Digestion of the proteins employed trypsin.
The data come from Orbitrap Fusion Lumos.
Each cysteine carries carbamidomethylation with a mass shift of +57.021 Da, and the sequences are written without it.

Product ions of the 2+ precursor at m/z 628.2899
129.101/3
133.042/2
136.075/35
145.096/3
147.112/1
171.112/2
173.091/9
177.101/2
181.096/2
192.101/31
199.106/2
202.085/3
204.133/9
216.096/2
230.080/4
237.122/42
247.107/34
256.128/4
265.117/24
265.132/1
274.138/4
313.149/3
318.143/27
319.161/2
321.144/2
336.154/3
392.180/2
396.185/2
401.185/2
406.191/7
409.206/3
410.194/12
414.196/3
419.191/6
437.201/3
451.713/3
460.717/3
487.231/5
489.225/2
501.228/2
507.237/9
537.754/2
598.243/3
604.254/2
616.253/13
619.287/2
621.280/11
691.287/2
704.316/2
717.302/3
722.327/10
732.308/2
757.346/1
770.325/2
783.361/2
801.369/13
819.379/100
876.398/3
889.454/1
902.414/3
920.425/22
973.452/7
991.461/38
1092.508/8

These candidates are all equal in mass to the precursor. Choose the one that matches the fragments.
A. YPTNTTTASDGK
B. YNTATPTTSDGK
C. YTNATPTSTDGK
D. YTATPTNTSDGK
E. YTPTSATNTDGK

Pick D, YTATPTNTSDGK.

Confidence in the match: 99%
Fragment matches: y8+ (819.379) | a2+ (237.122) | y10+ (991.461) | Y immonium (136.075) | b2-H2O+ (247.107) | b3-H2O+ (318.143) | b2+ (265.117) | y9+ (920.425) | internal-PTNTSD (616.253) | y8-H2O+ (801.369) | y8++ (410.194) | y6+ (621.280) | y7+ (722.327) | y2+ (204.133) | internal-TA (173.091) | y5+ (507.237) | y11+ (1092.508) | y10-H2O+ (973.452) | y4+ (406.191) | b4-H2O+ (419.191) | y10-H2O++ (487.231) | internal-TAT (274.138) | internal-TAT-H2O (256.128) | internal-TA-CO (145.096) | y9-H2O++ (451.713) | y9++ (460.717) | internal-TPTN (414.196) | y1-H2O+ (129.101) | b4+ (437.201) | b3+ (336.154) | internal-PTN (313.149) | y9-H2O+ (902.414) | a4+ (409.206) | y3+ (319.161) | y7-H2O+ (704.316) | internal-PTNTS (501.228) | y11-H2O++ (537.754) | y6-NH3+ (604.254) | y5-H2O+ (489.225) | internal-TP-CO (171.112) | b7-NH3+ (732.308) | y8-H2O++ (401.185) | internal-TP-H2O (181.096) | p-H2O++ (619.287) | internal-TP (199.106) | internal-TN (216.096) | y1+ (147.112)